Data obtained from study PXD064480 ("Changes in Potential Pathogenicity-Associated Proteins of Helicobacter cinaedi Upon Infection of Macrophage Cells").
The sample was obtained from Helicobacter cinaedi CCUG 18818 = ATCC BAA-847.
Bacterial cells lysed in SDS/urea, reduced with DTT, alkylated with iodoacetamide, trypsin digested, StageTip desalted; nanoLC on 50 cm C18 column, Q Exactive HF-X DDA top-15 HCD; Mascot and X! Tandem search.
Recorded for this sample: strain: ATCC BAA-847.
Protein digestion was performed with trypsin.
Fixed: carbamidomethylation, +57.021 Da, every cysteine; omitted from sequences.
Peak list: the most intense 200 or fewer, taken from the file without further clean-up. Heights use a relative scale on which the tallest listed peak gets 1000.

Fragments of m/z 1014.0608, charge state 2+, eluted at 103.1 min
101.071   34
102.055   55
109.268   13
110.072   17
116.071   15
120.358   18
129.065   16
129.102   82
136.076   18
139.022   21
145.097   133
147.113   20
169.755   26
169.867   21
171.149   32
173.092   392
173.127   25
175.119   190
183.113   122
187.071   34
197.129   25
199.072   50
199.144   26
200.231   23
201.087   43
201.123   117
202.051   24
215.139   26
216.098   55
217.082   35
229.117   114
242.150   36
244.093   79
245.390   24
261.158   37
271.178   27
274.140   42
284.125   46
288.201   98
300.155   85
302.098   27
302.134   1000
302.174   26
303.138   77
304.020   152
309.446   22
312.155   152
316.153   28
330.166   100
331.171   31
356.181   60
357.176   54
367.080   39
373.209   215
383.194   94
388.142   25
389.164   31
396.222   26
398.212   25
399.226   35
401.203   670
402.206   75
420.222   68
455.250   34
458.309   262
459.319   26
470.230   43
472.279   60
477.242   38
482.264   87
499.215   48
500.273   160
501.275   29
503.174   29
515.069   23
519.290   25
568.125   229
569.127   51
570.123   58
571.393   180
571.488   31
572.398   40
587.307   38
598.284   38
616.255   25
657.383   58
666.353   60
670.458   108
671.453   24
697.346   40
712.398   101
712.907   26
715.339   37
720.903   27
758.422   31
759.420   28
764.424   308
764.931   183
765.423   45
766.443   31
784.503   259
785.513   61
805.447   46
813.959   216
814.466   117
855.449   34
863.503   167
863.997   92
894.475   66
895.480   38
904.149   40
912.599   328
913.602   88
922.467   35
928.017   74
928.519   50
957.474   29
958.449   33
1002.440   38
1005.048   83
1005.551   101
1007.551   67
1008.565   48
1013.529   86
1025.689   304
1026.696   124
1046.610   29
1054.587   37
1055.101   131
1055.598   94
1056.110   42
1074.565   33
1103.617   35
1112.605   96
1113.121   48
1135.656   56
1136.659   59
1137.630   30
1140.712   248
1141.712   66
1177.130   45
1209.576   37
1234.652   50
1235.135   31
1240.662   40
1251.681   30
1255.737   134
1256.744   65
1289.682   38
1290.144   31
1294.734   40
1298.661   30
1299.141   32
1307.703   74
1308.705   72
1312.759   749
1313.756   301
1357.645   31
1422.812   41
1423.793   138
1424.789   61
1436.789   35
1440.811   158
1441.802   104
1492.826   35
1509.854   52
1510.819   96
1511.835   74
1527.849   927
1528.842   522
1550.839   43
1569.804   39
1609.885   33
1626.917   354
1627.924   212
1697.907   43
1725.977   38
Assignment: TAEVVSQGDDIKNVIGIIR (confidence 0.99)
Mods: none
Molecular formula: C87H151N25O30
Monoisotopic mass: 2026.1059 Da
Error: +0.6 ppm
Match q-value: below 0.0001
Observed mass: 2026.107 Da
Residues the ladder does not order: T1-A2, G16-I17
Annotated peaks: 302.134 b3, 1527.849 y14, 1312.759 y12, 401.203 b4, 1528.842 y14 iso1, 173.092 b2, 1626.917 y15, 912.599 y8, 764.424 y14++, 1025.689 y9, 1313.756 y12 iso1, 458.309 y4, 784.503 y7, 1140.712 y10, 813.959 y15++, 373.209 a4, 1627.924 y15 iso1, 175.119 y1, 764.931 y14++ iso1, 571.393 y5, 863.503 y16++, 500.273 b5, 1440.811 y13, 1423.793 y13-NH3, 1255.737 y11, 145.097 a2, 1026.696 y9 iso1, 201.123 internal EV-CO, 814.466 y15++ iso1, 229.117 internal EV, 670.458 y6, 712.398 y13-NH3++, 1005.551 parent-H2O++ iso1, 288.201 y2, 1510.819 y14-NH3, 383.194 b4-H2O, 913.602 y8 iso1, 482.264 b5-H2O, 300.155 internal AEV, 1005.048 parent-H2O++, 303.138 b3 iso1, 402.206 b4 iso1, 1511.835 y14-NH3 iso1, 928.017 y17++, 1141.712 y10 iso1, 1256.744 y11 iso1, 1424.789 y13-NH3 iso1, 785.513 y7 iso1, 472.279 a5, 216.098 internal SQ, 102.055 immonium E, 1509.854 y14-H2O, 928.519 y17++ iso1, 284.125 b3-H2O, 805.447 y15-NH3++, 201.087 internal AE, 274.140 a3, 1422.812 y13-H2O, 697.346 b7-H2O, 572.398 y5 iso1, 1294.734 y12-H2O, 1569.804 b15, 1002.440 b10, 1725.977 y16, 587.307 b6, 399.226 internal AEVV, 101.071 immonium Q, 1609.885 y15-NH3, 171.149 internal VV-CO, 1357.645 b13, 501.275 b5 iso1, 720.903 y13++, 271.178 y2-NH3, 199.144 internal VV